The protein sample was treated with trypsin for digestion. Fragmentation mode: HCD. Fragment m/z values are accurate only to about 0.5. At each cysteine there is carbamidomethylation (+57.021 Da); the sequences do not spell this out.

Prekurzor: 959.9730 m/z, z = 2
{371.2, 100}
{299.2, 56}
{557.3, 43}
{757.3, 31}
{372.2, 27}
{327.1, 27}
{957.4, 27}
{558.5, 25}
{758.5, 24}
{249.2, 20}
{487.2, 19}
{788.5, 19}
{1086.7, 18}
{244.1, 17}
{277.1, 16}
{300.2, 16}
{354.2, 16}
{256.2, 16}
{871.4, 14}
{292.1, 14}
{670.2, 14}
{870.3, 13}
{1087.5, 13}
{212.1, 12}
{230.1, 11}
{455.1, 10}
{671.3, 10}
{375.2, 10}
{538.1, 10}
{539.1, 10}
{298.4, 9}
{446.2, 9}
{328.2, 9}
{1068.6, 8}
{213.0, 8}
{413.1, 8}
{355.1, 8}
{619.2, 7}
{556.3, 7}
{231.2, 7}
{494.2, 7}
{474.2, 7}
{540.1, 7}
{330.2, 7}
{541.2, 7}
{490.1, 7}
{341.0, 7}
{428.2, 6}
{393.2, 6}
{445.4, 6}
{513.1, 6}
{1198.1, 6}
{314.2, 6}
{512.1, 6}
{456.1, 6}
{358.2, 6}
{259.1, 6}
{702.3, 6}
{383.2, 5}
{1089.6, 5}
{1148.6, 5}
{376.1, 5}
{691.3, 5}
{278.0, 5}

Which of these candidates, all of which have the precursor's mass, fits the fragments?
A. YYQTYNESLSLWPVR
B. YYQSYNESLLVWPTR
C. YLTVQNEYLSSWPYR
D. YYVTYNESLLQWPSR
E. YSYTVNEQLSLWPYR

Choice A, YYQTYNESLSLWPVR.

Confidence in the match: 99%
Peak assignments: y3+ = 371.2, y4+ = 557.3, y5+ = 670.2, y6+ = 757.3, y7+ = 870.3, y8+ = 957.4, y9+ = 1086.7, b2+ = 327.1, b3+ = 455.1, b4+ = 556.3, y2-H2O+ = 256.2, y3-NH3+ = 354.2, b4-H2O+ = 538.1, b5-NH3+ = 702.3, a2+ = 299.2, a5+ = 691.3, y3+ M+1 = 372.2